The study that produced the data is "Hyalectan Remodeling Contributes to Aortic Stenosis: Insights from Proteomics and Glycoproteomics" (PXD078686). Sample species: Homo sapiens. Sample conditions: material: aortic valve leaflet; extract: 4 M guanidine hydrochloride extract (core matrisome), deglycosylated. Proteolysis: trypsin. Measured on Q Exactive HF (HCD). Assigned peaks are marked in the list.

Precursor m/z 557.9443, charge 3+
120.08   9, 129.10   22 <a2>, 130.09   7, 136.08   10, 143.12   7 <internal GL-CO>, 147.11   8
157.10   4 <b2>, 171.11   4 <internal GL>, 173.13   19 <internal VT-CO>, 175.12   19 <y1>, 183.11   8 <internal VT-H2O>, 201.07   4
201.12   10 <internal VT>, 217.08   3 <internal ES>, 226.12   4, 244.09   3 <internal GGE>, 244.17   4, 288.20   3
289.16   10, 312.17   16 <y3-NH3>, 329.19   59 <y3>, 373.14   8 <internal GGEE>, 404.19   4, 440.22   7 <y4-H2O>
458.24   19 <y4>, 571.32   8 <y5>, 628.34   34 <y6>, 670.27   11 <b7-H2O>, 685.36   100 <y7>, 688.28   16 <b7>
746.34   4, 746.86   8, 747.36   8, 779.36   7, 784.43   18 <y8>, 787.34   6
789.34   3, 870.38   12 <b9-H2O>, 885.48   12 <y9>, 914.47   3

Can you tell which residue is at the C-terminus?
Arginine, written R.

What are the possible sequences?
VGGEESEVTVGGLEPGR
Estimated probability: 0.99

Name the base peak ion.
At m/z 685.36: y7, corresponding to the last 7 residues (GGLEPGR), charge 1+.

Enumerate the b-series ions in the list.
b2 and b7.

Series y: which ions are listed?
y1, y3, y4, y5, y6, y7, y8 and y9.